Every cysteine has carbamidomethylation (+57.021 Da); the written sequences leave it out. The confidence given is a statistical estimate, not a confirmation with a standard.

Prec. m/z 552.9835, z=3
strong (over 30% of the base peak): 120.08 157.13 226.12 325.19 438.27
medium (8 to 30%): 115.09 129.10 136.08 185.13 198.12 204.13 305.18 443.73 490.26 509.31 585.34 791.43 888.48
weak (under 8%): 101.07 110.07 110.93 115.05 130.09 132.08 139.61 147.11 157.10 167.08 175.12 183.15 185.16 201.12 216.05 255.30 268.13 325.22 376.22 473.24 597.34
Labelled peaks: immonium Q at 101.07 | immonium F at 120.08 | y(1)-18 at 129.10 | y(1)-17 at 130.09 | y(1) at 147.11 | a(2) at 157.13 | b(2) at 185.13 | internal-PQ-28 at 198.12 | y(2) at 204.13 | internal-PQ at 226.12 | y(3) at 305.18 | internal-PQV at 325.19 | y(4) at 376.22 | internal-LPQV at 438.27 | y(5)-17 at 473.24 | y(5) at 490.26 | b(5) at 509.31 | y(8) at 791.43 | y(9) at 888.48
Match: ALPQVIFPSTINATGK (99%)
Modifications: none
Formula: C76H125N19O22
Calculated monoisotopic mass: 1655.9247 Da
Matched intensity: 80%
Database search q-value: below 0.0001
Measured neutral mass: 1655.929 Da
Residues whose order the peaks leave open: A1-L2, P3-V5, I6-F7, S9-I11

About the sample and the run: The sample: material: cell pellet. The digest was prepared with trypsin. Which instrument? Q Exactive.